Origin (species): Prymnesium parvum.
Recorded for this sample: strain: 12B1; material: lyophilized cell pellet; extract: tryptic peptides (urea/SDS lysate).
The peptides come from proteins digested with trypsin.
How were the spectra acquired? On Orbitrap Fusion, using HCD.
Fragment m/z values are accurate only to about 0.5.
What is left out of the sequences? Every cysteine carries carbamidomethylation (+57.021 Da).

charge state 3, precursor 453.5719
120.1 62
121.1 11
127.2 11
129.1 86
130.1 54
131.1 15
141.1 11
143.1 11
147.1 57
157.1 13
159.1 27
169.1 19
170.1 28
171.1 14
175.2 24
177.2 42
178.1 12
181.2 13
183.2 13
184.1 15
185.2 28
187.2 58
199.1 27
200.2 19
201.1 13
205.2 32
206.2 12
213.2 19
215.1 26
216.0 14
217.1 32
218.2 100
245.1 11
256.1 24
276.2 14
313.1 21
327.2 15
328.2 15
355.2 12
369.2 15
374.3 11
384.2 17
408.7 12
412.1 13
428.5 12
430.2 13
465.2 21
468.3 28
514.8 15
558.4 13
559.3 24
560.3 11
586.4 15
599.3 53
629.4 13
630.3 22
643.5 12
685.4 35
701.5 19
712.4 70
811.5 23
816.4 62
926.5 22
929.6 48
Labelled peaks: y1+ +K at 147.1; y2+ +A at 218.2; y5+ +RPD at 586.4; y6+ +V at 685.4; y7+ +M at 816.4; y7++ at 408.7; y8+ +L at 929.6; y9++ +V at 514.8; y1-H2O+ at 129.1; b4-H2O+ at 313.1; b5+ or y4+ at 430.2; b9++ or y8++ at 465.2
Peptide: GGTDVLMVRPDAK
Probability correct: 99%
Modifications: none
Elemental formula: C57H99N17O19S
Monoisotopic mass: 1357.7024 Da
Matched intensity: 30%
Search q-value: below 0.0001
Organism: Prymnesium parvum
Observed mass: 1357.694 Da
Residues the ladder does not order: G1-D4, R9-D11